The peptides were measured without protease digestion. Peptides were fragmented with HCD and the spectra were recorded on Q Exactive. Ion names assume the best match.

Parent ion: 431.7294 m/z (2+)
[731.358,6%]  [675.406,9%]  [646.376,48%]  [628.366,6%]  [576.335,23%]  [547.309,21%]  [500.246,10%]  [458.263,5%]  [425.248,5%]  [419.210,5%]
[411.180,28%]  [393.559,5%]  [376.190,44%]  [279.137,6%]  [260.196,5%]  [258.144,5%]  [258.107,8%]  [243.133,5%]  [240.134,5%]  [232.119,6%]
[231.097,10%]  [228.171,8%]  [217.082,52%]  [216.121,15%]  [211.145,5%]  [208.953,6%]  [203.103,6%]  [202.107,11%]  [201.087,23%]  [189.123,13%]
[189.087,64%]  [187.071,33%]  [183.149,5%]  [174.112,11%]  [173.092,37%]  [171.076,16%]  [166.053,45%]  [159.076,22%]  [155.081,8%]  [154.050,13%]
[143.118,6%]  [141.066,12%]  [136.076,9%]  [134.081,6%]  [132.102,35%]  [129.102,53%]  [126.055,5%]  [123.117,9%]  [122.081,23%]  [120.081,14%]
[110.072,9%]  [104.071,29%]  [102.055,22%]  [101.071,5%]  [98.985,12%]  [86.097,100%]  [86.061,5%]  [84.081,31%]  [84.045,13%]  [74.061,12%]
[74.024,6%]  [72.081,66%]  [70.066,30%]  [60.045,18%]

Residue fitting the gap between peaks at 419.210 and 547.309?
The residue mass of lysine (K) is 128.095, which matches the gap of 128.099.

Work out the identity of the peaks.
y1 = 132.102 | y2 = 189.123 | y4 = 419.210 | y5 = 547.309 | y6 = 646.376 | b2 = 217.082 | b7 = 731.358 | y6-H2O = 628.366 | a1 = 60.045 | a2 = 189.087 | int(EVKT) = 458.263 | immonium V = 72.081 | immonium T = 74.061 | immonium E-H2O = 84.045 | immonium K-NH3 = 84.081 | immonium L/I = 86.097 | immonium E = 102.055

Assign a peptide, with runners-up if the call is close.
SEVKTEGL 99%

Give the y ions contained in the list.
y1, y2, y4, y5 and y6.

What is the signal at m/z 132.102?
The ion observed at m/z 132.102 is y1. It represents the last residue (L), charge 1+.

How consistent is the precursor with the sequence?
Error -0.1 ppm vs. calculated m/z 431.7295.